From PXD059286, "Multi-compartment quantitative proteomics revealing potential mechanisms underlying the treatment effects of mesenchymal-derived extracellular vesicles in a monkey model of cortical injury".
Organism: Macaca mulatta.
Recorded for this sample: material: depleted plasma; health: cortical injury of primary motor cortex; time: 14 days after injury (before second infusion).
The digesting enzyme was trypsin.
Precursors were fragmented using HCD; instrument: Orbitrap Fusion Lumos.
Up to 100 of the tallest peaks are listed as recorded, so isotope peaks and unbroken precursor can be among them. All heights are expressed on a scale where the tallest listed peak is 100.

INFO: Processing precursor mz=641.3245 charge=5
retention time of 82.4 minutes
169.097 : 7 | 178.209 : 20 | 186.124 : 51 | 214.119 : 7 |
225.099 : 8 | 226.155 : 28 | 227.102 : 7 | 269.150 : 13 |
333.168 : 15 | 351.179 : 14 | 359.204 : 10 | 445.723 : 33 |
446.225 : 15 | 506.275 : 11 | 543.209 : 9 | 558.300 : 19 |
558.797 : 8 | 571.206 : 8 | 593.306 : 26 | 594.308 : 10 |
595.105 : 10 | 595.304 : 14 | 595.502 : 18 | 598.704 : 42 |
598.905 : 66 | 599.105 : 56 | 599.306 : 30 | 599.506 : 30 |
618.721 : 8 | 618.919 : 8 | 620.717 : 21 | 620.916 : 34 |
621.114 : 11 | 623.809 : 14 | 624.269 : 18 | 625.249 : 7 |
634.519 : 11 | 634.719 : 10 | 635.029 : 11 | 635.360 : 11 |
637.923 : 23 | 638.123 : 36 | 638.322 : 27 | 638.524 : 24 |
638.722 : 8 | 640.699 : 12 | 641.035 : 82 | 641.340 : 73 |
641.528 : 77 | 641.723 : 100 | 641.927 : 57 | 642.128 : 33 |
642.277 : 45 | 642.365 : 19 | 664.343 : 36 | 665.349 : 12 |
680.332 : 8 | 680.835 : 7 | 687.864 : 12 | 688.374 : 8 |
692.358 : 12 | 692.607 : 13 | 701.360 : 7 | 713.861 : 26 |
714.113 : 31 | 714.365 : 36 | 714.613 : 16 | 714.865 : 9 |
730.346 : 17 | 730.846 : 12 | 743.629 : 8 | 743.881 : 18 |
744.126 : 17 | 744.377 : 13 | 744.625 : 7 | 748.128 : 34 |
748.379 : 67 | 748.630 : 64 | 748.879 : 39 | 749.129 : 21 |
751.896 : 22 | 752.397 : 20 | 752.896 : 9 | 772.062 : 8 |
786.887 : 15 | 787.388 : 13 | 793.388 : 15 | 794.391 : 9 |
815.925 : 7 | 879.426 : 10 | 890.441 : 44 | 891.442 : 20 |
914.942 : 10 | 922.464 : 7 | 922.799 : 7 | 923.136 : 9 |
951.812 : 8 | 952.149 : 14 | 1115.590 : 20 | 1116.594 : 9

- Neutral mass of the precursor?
  First m/z − 1.00728, then × 5: 3201.586 Da.

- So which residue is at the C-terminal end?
  Arginine, R.

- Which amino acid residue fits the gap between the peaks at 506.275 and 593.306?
  The gap equals 87.031 and corresponds to serine (S), which has a residue mass of 87.032.

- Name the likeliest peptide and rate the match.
    NVHSGSTFFRYYLQGAKMPKPEASFSPR 0.99

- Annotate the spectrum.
  a2 = 186.124, b2 = 214.119, b3-H2O = 333.168, b3 = 351.179, y3 = 359.204, y8^2+ = 445.723, y8^2+ isotope = 446.225, y4 = 506.275, y10^2+ = 558.300, y10^2+ isotope = 558.797, y5 = 593.306, y5 isotope = 594.308, y26^5+ = 598.704, y26^5+ isotope = 598.905, y26^5+ 2nd isotope = 599.105, y26^5+ 3rd isotope = 599.306, precursor-NH3^5+ = 637.923, precursor-NH3^5+ isotope = 638.123, precursor-NH3^5+ 2nd isotope = 638.322, precursor-NH3^5+ 3rd isotope = 638.524, y6 = 664.343, y6 isotope = 665.349, y12^2+ = 687.864, b12^2+ = 730.346, b12^2+ isotope = 730.846, y14^2+ = 751.896, y14^2+ isotope = 752.397, y14^2+ 2nd isotope = 752.896, b13^2+ = 786.887, b13^2+ isotope = 787.388, y7 = 793.388, y7 isotope = 794.391, y15^2+ = 815.925, b15^2+ = 879.426, y8 = 890.441, y8 isotope = 891.442, b16^2+ = 914.942, y24^3+ = 922.464, y24^3+ isotope = 922.799, y24^3+ 2nd isotope = 923.136, y10 = 1115.590, y10 isotope = 1116.594